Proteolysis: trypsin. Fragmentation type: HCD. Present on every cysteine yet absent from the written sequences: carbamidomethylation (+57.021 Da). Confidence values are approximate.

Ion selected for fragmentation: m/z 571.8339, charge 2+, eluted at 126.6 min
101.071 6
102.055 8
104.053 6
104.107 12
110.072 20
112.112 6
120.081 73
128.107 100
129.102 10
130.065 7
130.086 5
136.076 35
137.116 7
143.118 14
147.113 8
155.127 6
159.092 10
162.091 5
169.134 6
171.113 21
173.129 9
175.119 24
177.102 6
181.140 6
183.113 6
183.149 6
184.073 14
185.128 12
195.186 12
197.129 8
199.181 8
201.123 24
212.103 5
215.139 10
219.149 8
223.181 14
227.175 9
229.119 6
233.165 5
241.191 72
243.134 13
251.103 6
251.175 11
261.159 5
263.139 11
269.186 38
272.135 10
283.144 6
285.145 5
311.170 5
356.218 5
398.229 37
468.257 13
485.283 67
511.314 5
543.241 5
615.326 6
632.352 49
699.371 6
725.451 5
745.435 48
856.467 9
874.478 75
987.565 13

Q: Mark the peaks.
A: imm(E) 102.055, imm(F) 120.081, a1 128.107, internal PV-CO 169.134, y1 175.119, internal PV 197.129, internal LE-CO 215.139, internal LF-CO 233.165, a2 241.191, internal LE 243.134, b2-H2O 251.175, internal LF 261.159, b2 269.186, y2-NH3 272.135, internal PVN 311.170, internal LEL 356.218, b3 398.229, y4-NH3 468.257, y4 485.283, b4 511.314, y5-NH3 615.326, y5 632.352, y6 745.435, y7-H2O 856.467, y7 874.478, y8 987.565

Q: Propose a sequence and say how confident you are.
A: (ac)-LLELFPVNR
Match probability: 0.99

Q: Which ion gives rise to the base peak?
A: Ion: a1. m/z: 128.107. Corresponds to the first residue (L), charge 1+, minus CO.

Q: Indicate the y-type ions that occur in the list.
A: y1, y4, y5, y6, y7 and y8.

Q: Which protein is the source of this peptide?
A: eIF5-mimic protein 1 (BZW2, Q9Y6E2), residues 216 to 224.